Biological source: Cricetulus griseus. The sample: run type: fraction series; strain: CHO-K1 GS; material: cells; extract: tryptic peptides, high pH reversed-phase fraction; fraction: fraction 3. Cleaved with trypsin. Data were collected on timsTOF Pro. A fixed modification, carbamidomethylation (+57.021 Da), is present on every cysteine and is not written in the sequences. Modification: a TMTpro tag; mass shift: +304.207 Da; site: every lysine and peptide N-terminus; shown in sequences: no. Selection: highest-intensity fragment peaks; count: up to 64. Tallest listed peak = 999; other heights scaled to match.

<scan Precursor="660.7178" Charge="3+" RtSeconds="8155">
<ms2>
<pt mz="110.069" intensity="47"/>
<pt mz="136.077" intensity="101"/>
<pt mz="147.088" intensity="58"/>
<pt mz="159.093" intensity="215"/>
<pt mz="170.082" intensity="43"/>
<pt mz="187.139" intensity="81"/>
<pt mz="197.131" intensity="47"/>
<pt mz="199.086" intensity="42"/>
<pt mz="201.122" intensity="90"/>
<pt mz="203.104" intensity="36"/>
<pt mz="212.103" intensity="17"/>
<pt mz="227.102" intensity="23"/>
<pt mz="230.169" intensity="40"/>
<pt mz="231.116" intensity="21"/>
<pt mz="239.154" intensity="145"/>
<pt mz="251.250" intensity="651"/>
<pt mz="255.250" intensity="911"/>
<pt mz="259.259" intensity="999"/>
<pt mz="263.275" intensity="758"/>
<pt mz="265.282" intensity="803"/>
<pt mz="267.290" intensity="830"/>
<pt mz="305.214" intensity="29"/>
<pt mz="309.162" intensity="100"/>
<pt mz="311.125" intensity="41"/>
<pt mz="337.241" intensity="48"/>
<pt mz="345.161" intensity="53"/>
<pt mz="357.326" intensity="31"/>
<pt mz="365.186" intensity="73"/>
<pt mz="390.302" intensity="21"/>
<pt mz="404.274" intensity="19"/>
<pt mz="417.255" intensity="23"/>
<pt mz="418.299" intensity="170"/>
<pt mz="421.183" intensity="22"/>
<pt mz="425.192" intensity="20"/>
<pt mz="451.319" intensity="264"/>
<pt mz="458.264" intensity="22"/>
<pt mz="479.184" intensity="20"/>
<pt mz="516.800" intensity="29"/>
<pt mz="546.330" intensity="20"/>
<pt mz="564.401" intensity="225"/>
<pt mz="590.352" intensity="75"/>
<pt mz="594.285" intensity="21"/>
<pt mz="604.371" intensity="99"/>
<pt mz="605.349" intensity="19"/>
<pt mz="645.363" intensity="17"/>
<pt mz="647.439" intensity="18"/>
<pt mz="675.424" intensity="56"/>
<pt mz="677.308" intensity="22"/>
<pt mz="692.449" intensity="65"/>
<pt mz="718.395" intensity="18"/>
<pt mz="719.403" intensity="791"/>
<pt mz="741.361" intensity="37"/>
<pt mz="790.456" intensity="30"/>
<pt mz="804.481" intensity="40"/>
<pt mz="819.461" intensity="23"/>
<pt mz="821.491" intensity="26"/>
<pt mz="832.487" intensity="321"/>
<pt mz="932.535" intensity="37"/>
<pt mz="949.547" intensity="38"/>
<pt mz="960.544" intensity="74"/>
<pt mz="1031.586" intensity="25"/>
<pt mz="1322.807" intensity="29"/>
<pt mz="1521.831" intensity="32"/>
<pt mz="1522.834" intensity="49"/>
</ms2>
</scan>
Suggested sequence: IWDLQAGAEQLK - firm, 99%
Explained intensity: 27%
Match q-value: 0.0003
Neutral mass: 1979.132 Da
Order not shown by the fragments: G7-A8
Interpreted peaks: immonium W 159.09; cleaved tag 305.21; a1 390.30; b1 418.30; y1 451.32; y2 564.40; b2 604.37; y3-NH3 675.42; y3 692.45; b3 719.40; y4-NH3 804.48; y4 821.49; b4 832.49; y6-NH3 932.54; y6 949.55; b5 960.54; b6 1031.59